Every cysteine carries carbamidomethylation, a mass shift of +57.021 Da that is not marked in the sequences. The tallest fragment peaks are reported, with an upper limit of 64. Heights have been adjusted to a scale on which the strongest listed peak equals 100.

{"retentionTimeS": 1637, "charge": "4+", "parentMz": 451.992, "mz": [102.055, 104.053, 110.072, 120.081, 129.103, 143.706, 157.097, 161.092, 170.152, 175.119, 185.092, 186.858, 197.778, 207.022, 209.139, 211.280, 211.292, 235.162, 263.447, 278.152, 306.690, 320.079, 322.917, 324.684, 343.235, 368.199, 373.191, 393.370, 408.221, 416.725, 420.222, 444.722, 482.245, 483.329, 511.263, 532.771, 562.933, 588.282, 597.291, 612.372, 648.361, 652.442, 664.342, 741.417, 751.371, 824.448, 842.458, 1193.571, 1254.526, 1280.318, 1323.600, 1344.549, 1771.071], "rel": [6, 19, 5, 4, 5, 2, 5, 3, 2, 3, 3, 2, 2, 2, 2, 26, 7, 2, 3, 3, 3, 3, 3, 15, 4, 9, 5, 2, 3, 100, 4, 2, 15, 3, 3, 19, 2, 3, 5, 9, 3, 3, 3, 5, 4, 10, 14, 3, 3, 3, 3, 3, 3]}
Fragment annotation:
175.12 → y1+
648.36 → y5+
324.68 → y5++
368.20 → y6++
416.73 → y7++
278.15 → y7+++
482.25 → y8++
532.77 → y9++
1193.57 → y10+
597.29 → y10++
483.33 → b4+
612.37 → b5+
306.69 → b5++
741.42 → b6+
842.46 → b7+
588.28 → y10-H2O++
824.45 → b7-H2O+
157.10 → internal PS-CO
185.09 → internal PS
102.06 → imm(E)
104.05 → imm(M)
Rank 1: KLQLEETMPSPYGRR - high
Chemical formula: C78H129N23O24S
Intensity explained: 68%
Protein match: DNA topoisomerase 2-beta (TOP2B, Q02880)
Position in protein: 1227-1241
Precursor neutral mass: 1803.939 Da

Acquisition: The specimen is from Homo sapiens. Conditions of this sample: strain: U2OS; material: cells; method: Q Exactive HF; fraction: F5. Enzyme: trypsin. The technique used to fragment the peptides was HCD.